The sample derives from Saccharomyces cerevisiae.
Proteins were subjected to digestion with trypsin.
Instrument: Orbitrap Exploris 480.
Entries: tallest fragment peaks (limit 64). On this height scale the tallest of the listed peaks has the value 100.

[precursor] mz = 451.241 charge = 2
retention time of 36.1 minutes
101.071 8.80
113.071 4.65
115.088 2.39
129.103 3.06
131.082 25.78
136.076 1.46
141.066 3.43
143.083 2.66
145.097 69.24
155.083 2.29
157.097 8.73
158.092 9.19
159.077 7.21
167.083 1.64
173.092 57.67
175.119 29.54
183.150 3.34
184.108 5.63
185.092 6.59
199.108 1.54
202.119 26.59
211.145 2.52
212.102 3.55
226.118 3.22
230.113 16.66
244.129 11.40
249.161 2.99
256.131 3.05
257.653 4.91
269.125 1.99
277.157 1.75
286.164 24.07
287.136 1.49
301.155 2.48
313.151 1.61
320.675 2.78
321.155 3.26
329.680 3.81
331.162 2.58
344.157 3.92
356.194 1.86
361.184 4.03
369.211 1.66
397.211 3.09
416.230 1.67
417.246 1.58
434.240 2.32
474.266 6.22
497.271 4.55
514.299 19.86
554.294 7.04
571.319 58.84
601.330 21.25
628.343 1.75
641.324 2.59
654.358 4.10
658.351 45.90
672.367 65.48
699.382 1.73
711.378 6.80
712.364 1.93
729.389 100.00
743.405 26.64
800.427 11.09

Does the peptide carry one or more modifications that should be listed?
Yep: carbamidomethylation on E7.

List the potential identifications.
  TAASPIE(+57.02)R (90%)

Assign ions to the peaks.
115.088 internal AA-CO; 131.082 internal AS-CO; 141.066 internal AS-H2O; 143.083 internal AA; 145.097 a2; 155.083 b2-H2O; 157.097 internal SP-CO; 158.092 y1-NH3; 159.077 internal AS; 167.083 internal SP-H2O; 173.092 b2; 175.119 y1; 183.150 internal PI-CO; 185.092 internal SP; 211.145 internal PI; 212.102 internal AAS-H2O; 226.118 b3-H2O; 230.113 internal AAS; 244.129 b3; 256.131 internal ASP; 277.157 y4-H2O 2+; 286.164 y4 2+; 313.151 b4-H2O; 320.675 y5-H2O 2+; 329.680 y5 2+; 331.162 b4; 344.157 y2-NH3; 356.194 y6-H2O 2+; 361.184 y2; 369.211 internal ASPI; 397.211 internal PIE(+57.02); 474.266 y3; 554.294 y4-NH3; 571.319 y4; 641.324 y5-NH3; 658.351 y5; 711.378 y6-H2O; 712.364 y6-NH3; 729.389 y6; 800.427 y7

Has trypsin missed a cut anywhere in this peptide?
None present.